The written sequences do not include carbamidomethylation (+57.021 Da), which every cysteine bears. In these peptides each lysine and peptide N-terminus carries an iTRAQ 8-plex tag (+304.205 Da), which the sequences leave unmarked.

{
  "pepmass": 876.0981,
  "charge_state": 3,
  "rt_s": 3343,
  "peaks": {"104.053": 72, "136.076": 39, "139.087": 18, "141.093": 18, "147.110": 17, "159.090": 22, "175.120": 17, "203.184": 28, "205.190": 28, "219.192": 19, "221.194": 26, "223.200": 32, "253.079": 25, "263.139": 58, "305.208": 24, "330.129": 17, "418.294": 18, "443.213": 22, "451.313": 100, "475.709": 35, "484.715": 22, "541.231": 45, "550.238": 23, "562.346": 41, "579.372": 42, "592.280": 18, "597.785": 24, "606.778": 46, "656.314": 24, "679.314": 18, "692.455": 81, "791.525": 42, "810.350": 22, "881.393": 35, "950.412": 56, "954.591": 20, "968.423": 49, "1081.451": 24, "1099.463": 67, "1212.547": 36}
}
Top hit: GDN[Deamidated]SMASMLVDDMYVLQK 95%
Modified residues: deamidation on N3
Molecular formula: C98[13C]14H184N26[15N]2O37S3
Precursor mass error: -8.6 ppm
Matched intensity: 65%
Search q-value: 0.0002
Taxon: Penaeus vannamei
Ions assigned: y1 451.313 | y2 579.372 | y3 692.455 | y4 791.525 | y5 954.591 | b3 592.280 | b4 679.314 | b5 810.350 | b6 881.393 | b7 968.423 | b8 1099.463 | b9 1212.547 | y2-NH3 562.346 | b7-H2O 950.412 | b8-H2O 1081.451 | int(YV) 263.139 | int(VDD) 330.129 | int(LVDD) 443.213 | immonium M 104.053 | immonium Y 136.076 | tag ion 305.208

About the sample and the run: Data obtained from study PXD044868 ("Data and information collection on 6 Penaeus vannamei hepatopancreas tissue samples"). Material from Penaeus vannamei was analysed. Protein digestion was performed with trypsin. The mass spectrometer was Q Exactive HF.